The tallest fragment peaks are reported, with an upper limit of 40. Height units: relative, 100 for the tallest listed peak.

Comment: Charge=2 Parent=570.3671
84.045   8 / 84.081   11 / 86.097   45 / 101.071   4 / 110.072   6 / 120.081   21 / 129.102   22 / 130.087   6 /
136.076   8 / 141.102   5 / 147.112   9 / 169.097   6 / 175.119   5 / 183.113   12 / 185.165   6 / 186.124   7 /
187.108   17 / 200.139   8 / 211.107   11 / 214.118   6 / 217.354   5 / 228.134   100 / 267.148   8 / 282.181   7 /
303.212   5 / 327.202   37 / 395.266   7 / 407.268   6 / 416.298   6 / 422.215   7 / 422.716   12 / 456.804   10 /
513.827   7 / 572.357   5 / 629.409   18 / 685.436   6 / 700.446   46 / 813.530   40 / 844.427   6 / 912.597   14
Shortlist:
1) LNVLANVIRK: confident, 99%
Chemical formula: C51H94N16O13
Precursor error: +0.9 ppm
Explained intensity: 72%
Bonds covered: 8 of 9
Observed mass: 1138.720 Da
Order not fixed by the main ion series: N6-V7
Matched peaks:
| m/z | ion |
|---|---|
| 147.11 | y(1)+ |
| 303.21 | y(2)+ |
| 416.30 | y(3)+ |
| 629.41 | y(5)+ |
| 700.45 | y(6)+ |
| 813.53 | y(7)+ |
| 407.27 | y(7)++ |
| 912.60 | y(8)+ |
| 456.80 | y(8)++ |
| 513.83 | y(9)++ |
| 228.13 | b(2)+ |
| 327.20 | b(3)+ |
| 129.10 | y(1)-H2O+ |
| 130.09 | y(1)-NH3+ |
| 211.11 | b(2)-NH3+ |
| 200.14 | a(2)+ |
| 186.12 | int NV-CO |
| 214.12 | int NV |
| 84.08 | Imm-K-NH3 |
| 86.10 | Imm-L/I |

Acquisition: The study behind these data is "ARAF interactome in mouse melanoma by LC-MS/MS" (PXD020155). Species sampled: Mus musculus. Sample details: strain: NRAS-mutated mouse melanoma cells; material: cultured melanoma cells; medium: HAM F-12 with 10% fetal bovine serum; extract: anti-ARAF immunoprecipitation, on-bead tryptic digest. Enzyme used for proteolysis: trypsin. Measured on Q Exactive HF-X (HCD).